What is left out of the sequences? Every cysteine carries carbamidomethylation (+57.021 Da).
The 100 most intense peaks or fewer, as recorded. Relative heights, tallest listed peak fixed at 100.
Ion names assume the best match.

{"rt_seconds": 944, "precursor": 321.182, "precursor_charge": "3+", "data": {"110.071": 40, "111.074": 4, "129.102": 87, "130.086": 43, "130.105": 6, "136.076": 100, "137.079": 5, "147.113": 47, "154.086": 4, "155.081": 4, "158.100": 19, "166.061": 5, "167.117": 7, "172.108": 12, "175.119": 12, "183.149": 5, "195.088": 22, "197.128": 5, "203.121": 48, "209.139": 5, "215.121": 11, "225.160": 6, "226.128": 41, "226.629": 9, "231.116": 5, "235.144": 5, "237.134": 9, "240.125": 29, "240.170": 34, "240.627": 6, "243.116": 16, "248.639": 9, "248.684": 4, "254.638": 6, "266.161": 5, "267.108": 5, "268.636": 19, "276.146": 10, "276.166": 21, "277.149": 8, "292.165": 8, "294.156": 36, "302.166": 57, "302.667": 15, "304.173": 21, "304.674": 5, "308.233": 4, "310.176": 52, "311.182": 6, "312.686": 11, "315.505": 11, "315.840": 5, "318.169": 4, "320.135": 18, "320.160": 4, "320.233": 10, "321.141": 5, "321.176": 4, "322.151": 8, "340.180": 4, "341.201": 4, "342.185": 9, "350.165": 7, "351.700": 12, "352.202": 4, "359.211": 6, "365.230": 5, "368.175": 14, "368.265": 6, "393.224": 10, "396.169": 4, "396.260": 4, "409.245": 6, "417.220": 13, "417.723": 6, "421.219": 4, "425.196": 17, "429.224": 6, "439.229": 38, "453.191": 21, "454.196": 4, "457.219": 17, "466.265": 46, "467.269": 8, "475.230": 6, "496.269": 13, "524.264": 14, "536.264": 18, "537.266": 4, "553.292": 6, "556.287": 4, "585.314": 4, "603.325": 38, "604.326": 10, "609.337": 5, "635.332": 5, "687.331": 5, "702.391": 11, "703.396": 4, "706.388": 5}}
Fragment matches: [(147.113, "y1 +K"), (310.176, "y2 +Y"), (409.245, "y3 +V"), (466.265, "y4 +G"), (603.325, "y5 +H"), (302.166, "y5^2+"), (702.391, "y6 +V"), (351.700, "y6^2+"), (417.220, "y7^2+ +M"), (359.211, "b3 +KMV"), (496.269, "b4 +H"), (248.639, "b4^2+"), (553.292, "b5 +G"), (129.102, "y1-H2O"), (130.086, "y1-NH3"), (292.165, "y2-H2O"), (243.116, "b2-NH3"), (341.201, "b3-H2O"), (342.185, "b3-NH3"), (240.125, "b4-NH3^2+"), (536.264, "b5-NH3"), (268.636, "b5-NH3^2+"), (635.332, "b6-NH3"), (318.169, "b6-NH3^2+"), (315.505, "precursor-NH3^3+"), (195.088, "internal HG"), (203.121, "internal MV-CO"), (209.139, "internal VH-CO"), (231.116, "internal MV"), (237.134, "internal VH"), (294.156, "internal VHG"), (320.160, "internal GVY"), (368.175, "internal MVH"), (393.224, "internal VHGV"), (425.196, "internal MVHG"), (457.219, "internal HGVY"), (110.071, "imm(H)"), (136.076, "imm(Y)"), (111.074, "imm(H) M+1"), (130.105, "y1-H2O M+1"), (137.079, "imm(Y) M+1"), (240.627, "b4-NH3^2+ M+1"), (302.667, "y5^2+ M+1"), (311.182, "y2 M+1"), (315.840, "precursor-NH3^3+ M+1"), (352.202, "y6^2+ M+1"), (417.723, "y7^2+ M+1"), (467.269, "y4 M+1"), (537.266, "b5-NH3 M+1"), (604.326, "y5 M+1"), (703.396, "y6 M+1")]
Peptide: KMVHGVYK
Estimated confidence: 0.99
Modified residues: none
Formula: C44H72N12O10S
Calculated mass: 960.5215 Da
Bonds covered: 7 of 7
Taxon: Homo sapiens
Precursor neutral mass: 960.524 Da
Stretches of unproven order: none

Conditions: The sample originates from Homo sapiens. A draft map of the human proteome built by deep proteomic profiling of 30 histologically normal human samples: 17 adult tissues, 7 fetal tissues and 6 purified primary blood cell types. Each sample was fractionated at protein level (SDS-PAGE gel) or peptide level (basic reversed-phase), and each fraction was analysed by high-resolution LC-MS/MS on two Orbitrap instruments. Experimental condition: clinical group: histologically normal; time: adult; material: prostate; extract: basic reversed-phase peptide fractionation; method: basic reversed-phase fractionation, LTQ Orbitrap Elite; fraction: 01. Enzymatic digestion was performed using trypsin. Peptides were fragmented with HCD.